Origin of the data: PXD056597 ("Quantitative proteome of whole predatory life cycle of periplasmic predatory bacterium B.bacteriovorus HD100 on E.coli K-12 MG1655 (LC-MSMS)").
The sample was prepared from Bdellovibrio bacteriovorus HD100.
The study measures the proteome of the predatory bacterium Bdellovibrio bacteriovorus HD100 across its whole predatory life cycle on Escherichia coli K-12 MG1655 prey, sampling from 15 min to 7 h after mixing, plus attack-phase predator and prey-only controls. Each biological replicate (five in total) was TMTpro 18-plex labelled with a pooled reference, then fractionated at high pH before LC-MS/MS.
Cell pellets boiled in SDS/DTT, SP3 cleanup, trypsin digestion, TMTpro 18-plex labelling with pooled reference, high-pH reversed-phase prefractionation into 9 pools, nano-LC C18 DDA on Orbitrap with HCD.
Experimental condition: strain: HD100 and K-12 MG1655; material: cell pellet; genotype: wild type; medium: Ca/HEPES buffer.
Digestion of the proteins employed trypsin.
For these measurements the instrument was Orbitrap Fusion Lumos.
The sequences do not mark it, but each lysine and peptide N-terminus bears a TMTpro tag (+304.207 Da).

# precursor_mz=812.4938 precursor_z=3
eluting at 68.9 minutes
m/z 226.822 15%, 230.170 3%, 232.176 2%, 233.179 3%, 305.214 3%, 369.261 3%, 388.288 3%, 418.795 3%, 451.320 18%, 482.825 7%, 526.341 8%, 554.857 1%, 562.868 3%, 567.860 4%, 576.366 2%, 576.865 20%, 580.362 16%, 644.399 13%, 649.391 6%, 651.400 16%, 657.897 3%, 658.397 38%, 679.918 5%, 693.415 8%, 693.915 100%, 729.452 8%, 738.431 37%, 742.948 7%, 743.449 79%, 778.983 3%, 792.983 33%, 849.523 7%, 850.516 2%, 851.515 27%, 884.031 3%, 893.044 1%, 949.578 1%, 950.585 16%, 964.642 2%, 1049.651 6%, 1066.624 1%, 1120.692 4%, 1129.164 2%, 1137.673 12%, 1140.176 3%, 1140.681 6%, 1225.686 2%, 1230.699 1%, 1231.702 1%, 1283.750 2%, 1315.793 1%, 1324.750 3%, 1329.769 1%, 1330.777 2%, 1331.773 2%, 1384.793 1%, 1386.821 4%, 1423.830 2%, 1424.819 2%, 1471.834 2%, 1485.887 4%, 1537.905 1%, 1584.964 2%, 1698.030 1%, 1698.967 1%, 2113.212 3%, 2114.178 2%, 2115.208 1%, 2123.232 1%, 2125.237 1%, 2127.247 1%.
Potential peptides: {"KVQSTYAVVLSAEK": "99%"}
Calculated mass: 2434.4617 Da; Error: -0.9 ppm; Bonds covered: 13 of 13; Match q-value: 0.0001; Protein: Outer membrane efflux protein (tolC, Q6MP65); Location: 406-419; Precursor neutral mass: 2434.460 Da; Order not fixed by the main ion series: none
Matched peaks: b7++ at 693.915, b8++ at 743.449, b6++ at 658.397, y4 at 738.431, b9++ at 792.983, y5 at 851.515, b5++ at 576.865, y1 at 451.320, y3 at 651.400, y6 at 950.585, y2 at 580.362, b4++ at 526.341, b3++ at 482.825, b10++ at 849.523, y7 at 1049.651, b6-H2O++ at 649.391, b5-H2O++ at 567.860, b8 at 1485.887, y8 at 1120.692, b7 at 1386.821, tag ion at 305.214, b1++ at 369.261, b11-H2O++ at 884.031, b2++ at 418.795, b9 at 1584.964, y9 at 1283.750, b3 at 964.642, y11 at 1471.834, y13 at 1698.967, b11++ at 893.044, y10 at 1384.793, b10 at 1698.030, b6 at 1315.793